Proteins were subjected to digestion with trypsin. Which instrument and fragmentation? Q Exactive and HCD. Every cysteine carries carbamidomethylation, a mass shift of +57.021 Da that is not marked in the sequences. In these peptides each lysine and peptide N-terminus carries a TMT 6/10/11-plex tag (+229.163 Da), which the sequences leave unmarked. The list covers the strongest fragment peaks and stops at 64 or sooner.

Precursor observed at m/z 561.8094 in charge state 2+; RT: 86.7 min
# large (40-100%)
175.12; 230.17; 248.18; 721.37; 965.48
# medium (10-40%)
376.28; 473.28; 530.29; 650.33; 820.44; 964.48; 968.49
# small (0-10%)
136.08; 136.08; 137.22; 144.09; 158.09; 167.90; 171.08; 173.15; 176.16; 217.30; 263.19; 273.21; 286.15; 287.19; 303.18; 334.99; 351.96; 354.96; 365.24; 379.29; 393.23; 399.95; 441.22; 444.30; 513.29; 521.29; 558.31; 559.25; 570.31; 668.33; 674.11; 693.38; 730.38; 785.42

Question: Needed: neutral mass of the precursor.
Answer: Computed: 1121.604 Da. Method: (m/z − 1.00728) × 2.

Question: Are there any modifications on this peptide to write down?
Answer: None to report.

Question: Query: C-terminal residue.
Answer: That is arginine (R).

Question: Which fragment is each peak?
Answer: intact tag (230.17), y1 (175.12), b4 (721.37), b3 (650.33), b5 (820.44), y4 (473.28), imm Y (136.08), b1 (393.23), y2-NH3 (286.15), y6 (730.38), a4 (693.38), y2 (303.18), a1 (365.24), y1-NH3 (158.09), b2 (521.29)

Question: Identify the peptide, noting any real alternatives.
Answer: YQEAVQR (confidence 99%)

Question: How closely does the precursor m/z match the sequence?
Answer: The deviation from the calculated m/z of 561.8089 is +0.9 ppm.